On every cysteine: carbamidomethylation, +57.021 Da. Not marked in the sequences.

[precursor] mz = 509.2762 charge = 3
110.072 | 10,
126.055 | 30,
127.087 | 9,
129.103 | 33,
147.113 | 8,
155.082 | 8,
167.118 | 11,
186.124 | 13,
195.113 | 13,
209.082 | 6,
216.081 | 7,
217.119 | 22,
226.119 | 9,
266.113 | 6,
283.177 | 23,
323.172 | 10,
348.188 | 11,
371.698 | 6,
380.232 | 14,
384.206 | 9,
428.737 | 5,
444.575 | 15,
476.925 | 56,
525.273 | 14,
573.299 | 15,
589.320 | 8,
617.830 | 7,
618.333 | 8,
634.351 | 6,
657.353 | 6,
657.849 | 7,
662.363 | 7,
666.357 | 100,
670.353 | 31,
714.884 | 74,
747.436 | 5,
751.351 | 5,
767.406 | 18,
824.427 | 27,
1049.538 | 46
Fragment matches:
y1: 147.113
y4: 348.188
y6: 573.299
y7: 670.353
y8: 767.406
y8++: 384.206
y9: 824.427
y11: 1049.538
y11++: 525.273
y12++: 589.320
y13++: 617.830
y14++: 666.357
y14+++: 444.575
y15++: 714.884
y15+++: 476.925
b2: 195.113
b9++: 428.737
b13++: 618.333
y1-H2O: 129.103
y2-NH3: 217.119
y14-H2O++: 657.353
y14-NH3++: 657.849
b8-NH3++: 371.698
a2: 167.118
int(PG-CO): 127.087
int(PG): 155.082
int(GK): 186.124
int(PQ): 226.119
int(PGK): 283.177
int(PPQ): 323.172
int(PPGK): 380.232
Rank 1: PPPGKPQGPPPQGGSK, probability 99%
Modified residues: none; Calculated monoisotopic mass: 1524.8049 Da; Precursor error: +1.2 ppm; Intensity explained: 88%; Source protein: Basic salivary proline-rich protein 2 (PRB2, P02812); Organism: Homo sapiens

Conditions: Sample: Homo sapiens. Saliva lysed in guanidine/TCEP/chloroacetamide, heated, sonicated, digested with LysC and trypsin, C18 Sep-Pak desalted; 2 h nano-LC on 50 cm C18 column, Q Exactive HF, positive mode, top12 DDA HCD. Experimental condition: material: stimulated saliva; extract: LysC and trypsin digest; method: nano-LC C18 reversed phase, Q Exactive HF, top12 DDA HCD. The method of fragmentation was HCD.